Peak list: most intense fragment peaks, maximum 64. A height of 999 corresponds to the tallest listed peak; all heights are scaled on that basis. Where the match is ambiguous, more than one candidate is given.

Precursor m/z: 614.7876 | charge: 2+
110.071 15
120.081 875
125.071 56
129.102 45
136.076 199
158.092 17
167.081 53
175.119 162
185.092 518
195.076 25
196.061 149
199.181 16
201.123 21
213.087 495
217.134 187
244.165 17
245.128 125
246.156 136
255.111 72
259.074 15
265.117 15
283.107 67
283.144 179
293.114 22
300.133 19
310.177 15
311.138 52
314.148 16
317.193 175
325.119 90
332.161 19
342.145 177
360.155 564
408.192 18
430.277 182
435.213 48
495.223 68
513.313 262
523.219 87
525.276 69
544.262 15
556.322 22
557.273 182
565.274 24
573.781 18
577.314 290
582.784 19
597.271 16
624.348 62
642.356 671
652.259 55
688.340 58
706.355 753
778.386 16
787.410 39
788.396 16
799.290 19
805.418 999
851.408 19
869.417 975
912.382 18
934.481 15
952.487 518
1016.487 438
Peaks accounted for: y1 +R 175.119, y2 +A 246.156, y3 +A 317.193, y4 +L 430.277, y5 +M[Oxidation] 577.314, y6 +E 706.355, y7 +Y 869.417, y7++ 435.213, y8 +F 1016.487, y9++ +P 557.273, b2 +DP 213.087, b3 +F 360.155, b4 +Y 523.219, b5 +E 652.259, b6 +M[Oxidation] 799.290, b7 +L 912.382, y1-NH3 158.092, y5-CH4SO 513.313, y6-CH4SO 642.356, y6-H2O 688.340, y7-CH4SO 805.418, y7-H2O 851.408, y8-CH4SO 952.487, y9-CH4SO++ 525.276, b2-H2O 195.076, b3-H2O 342.145, a2 185.092, a3 332.161, a4 495.223, p-CH4SO++ 582.784, internal PF-CO 217.134, internal PF 245.128, internal YE-CO 265.117, internal FY-CO 283.144, internal YE 293.114, internal FY 311.138, internal PFY 408.192, immonium F 120.081, immonium Y 136.076
Likeliest peptide: DPFYEM[Oxidation]LAAR
Certainty: 0.99
Lower-ranked matches: nothing close
PTMs: oxidation on M6; Monoisotopic mass: 1227.5594 Da; Explained intensity: 91%; Observed mass: 1227.561 Da; Stretches of unproven order: none

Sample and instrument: Biological source: Homo sapiens. Enzyme used for proteolysis: trypsin. How were the ions fragmented? By HCD.